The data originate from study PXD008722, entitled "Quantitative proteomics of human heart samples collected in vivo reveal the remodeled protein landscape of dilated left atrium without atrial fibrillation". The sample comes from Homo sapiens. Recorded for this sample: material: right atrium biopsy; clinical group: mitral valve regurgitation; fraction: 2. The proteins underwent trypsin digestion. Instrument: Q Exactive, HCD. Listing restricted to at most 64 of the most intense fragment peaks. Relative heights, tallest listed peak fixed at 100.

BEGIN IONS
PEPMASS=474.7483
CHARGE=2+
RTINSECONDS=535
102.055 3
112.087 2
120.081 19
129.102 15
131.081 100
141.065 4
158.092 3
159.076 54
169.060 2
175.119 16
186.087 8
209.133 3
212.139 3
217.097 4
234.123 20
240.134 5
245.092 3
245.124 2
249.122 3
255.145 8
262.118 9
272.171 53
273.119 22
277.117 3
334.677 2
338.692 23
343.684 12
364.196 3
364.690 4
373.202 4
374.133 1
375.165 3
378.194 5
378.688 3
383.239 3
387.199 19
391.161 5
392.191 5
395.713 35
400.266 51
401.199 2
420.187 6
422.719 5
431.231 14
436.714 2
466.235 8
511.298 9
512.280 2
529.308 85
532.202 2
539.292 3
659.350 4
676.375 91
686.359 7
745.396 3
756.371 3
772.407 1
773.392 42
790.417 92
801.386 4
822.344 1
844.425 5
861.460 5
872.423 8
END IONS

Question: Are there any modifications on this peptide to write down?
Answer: Yes. Modification(s): deamidation on Q5.

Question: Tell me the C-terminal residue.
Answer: R, that is, arginine.

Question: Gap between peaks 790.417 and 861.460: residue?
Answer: Measured gap 71.043 versus residue mass 71.037: a match to alanine (A).

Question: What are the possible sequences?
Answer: SANFQ(+0.98)KPR (high)

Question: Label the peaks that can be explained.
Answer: 112.087 -> imm(R-NH3); 120.081 -> imm(F); 131.081 -> a2; 141.065 -> b2-H2O; 158.092 -> y1-NH3; 159.076 -> b2; 175.119 -> y1; 186.087 -> int. AN; 234.123 -> int. NF-CO; 245.124 -> a3; 249.122 -> int. FQ(+0.98)-CO; 255.145 -> y2-NH3; 262.118 -> int. NF; 272.171 -> y2; 273.119 -> b3; 277.117 -> int. FQ(+0.98); 338.692 -> y5^2+; 378.688 -> b7-H2O^2+; 383.239 -> y3-NH3; 387.199 -> y6-NH3^2+; 391.161 -> int. NFQ(+0.98); 392.191 -> a4; 395.713 -> y6^2+; 400.266 -> y3; 420.187 -> b4; 422.719 -> y7-NH3^2+; 431.231 -> y7^2+; 466.235 -> precursor-NH3^2+; 511.298 -> y4-H2O; 512.280 -> y4-NH3; 529.308 -> y4; 532.202 -> b5-NH3; 659.350 -> y5-NH3; 676.375 -> y5; 756.371 -> b7-H2O; 773.392 -> y6-NH3; 790.417 -> y6; 844.425 -> y7-NH3; 861.460 -> y7